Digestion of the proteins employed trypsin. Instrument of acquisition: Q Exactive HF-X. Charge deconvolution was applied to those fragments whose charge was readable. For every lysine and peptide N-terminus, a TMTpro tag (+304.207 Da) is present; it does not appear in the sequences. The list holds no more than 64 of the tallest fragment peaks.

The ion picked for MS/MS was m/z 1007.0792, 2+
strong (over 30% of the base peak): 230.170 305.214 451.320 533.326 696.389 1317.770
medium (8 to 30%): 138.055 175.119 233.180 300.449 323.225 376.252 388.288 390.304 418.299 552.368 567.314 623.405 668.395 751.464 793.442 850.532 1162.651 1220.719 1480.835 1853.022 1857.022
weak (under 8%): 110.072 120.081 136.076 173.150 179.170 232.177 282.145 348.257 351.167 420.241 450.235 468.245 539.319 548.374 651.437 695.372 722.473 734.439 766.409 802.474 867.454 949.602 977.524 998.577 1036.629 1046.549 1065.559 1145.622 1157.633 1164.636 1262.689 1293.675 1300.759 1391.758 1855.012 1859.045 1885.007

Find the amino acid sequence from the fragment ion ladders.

Converting the precursor at m/z 1007.0792 (2+) to neutral mass gives 2012.144 Da.

The y-ion series, read from the C-terminus, with a start of 19.018 (water plus a proton):
y1 451.320: +432.302 = K(+304.21)
y2 552.368: +101.048 = T
y3 623.405: +71.037 = A
y4 751.464: +128.059 = Q
y5 850.532: +99.068 = V
y6 949.602: +99.070 = V
y7 1036.629: +87.027 = S
y9 1220.719: +184.090 = a gap that fits P + S (order open)
y10 1317.770: +97.051 = P
y11 1480.835: +163.065 = Y
Going from the last y ion to the whole peptide (MH+): 532.32 = a gap that fits D + L/I, or E + V, or M + P, after taking off the terminal +304.21 (order open)

Reading the b ions from the N-terminus, with a proton (1.007) as the start:
b1 418.299: +417.292 = L/I with the terminal +304.21
b2 533.326: +115.027 = D
b3 696.389: +163.063 = Y
b4 793.442: +97.053 = P
b6 977.524: +184.082 = a gap that fits P + S (order open)
b(n) 1262.689: +285.165 = a gap that fits V + W (order open)

Result: LDYP(184.082 Da)SVVQATK, incomplete where a mass is shown. L is written for L/I.

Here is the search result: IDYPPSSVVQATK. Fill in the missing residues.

PS accounts for the 184.082 gap (calc. 184.085).
The peptide's calculated mass is 2012.144 Da.

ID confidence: 0.99
What each peak is:
b2: 533.326
y10: 1317.770
b3: 696.389
y1: 451.320
whole tag: 305.214
b1: 418.299
y2: 552.368
y3: 623.405
y4: 751.464
a3: 668.395
a1: 390.304
y5: 850.532
b4: 793.442
y9: 1220.719
y11: 1480.835
int. PPSSVV: 567.314
int. PPSSV: 468.245
y4-NH3: 734.439
b9: 1262.689
b7-H2O: 1046.549
b8-H2O: 1145.622
y6: 949.602
y7: 1036.629
b6: 977.524
imm. Y: 136.076
int. PPS: 282.145